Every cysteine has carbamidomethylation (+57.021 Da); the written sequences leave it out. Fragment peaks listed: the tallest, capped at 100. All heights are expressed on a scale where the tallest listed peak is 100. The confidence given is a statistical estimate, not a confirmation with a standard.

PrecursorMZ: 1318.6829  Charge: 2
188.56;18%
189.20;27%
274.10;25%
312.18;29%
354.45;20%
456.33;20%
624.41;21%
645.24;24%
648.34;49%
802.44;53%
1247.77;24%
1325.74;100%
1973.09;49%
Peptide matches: {"DSAVGYAPPLGPADPVDVIPFFVHR": "low, 60%", "something else": "low, 40%"}
Labelled peaks:
1325.74: y11
802.44: y6
312.18: y2
274.10: b3

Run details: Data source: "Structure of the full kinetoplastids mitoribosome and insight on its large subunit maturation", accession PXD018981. The study's record names Leishmania tarentolae and Trypanosoma cruzi cruzi. The enzyme used for digestion was trypsin. The instrument was Q Exactive.